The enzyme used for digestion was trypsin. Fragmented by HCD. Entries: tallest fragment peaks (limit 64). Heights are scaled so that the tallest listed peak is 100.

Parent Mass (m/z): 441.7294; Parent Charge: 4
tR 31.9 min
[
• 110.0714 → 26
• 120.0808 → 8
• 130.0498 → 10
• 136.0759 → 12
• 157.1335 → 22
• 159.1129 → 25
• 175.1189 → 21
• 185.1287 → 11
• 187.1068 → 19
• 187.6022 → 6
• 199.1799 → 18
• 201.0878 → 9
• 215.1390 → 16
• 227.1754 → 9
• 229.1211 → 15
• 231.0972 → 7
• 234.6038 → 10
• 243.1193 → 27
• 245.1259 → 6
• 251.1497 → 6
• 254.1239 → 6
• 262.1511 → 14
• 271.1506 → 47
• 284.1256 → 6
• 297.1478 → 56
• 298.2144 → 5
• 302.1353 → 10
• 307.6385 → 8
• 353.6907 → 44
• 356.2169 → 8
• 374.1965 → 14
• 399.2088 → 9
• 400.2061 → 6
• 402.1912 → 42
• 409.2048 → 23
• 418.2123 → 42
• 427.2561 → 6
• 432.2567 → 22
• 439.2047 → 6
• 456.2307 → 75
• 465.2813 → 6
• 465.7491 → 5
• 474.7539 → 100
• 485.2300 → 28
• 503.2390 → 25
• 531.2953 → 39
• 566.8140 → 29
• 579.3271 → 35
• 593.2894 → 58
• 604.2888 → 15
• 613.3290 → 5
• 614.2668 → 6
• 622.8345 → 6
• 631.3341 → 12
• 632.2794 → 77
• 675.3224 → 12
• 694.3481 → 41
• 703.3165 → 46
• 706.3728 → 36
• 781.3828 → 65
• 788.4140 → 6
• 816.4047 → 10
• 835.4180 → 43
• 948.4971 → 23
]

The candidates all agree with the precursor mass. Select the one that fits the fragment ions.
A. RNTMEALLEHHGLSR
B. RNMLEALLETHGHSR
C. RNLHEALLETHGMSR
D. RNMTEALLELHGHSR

RNMTEALLELHGHSR (D). Compare the matched b and y ions: 18 for A, 10 for B, 3 for C and 21 for D.

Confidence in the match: 99%
Annotated peaks: Imm-H = 110.0714, internal-AL-CO = 157.1335, y1 = 175.1189, internal-AL = 185.1287, internal-LL-CO = 199.1799, internal-EA = 201.0878, internal-LL = 227.1754, internal-TE = 231.0972, b4-H2O^2 = 243.1193, y2-NH3 = 245.1259, internal-LH = 251.1497, b2-NH3 = 254.1239, y2 = 262.1511, b2 = 271.1506, y5^2 = 297.1478, internal-ALL = 298.2144, b5-H2O^2 = 307.6385, y6^2 = 353.6907, internal-LLE = 356.2169, a3 = 374.1965, y3 = 399.2088, b3 = 402.1912, y7-H2O^2 = 409.2048, y7^2 = 418.2123, internal-EALL = 427.2561, y4-NH3 = 439.2047, y4 = 456.2307, y8-H2O^2 = 465.7491, y8^2 = 474.7539, b4-H2O = 485.2300, b4 = 503.2390, y9^2 = 531.2953, y10^2 = 566.8140, y5 = 593.2894, a5 = 604.2888, b5-H2O = 614.2668, y11^2 = 631.3341, b5 = 632.2794, a6 = 675.3224, b6 = 703.3165, y6 = 706.3728, b7 = 816.4047, y7 = 835.4180, y8 = 948.4971
Probably co-isolated: VSDFGLSR, 2+, precursor 440.73. Ions: b2 = 187.1068, b3 = 302.1353, y4 = 432.2567, y5 = 579.3271, y6 = 694.3481, y7 = 781.3828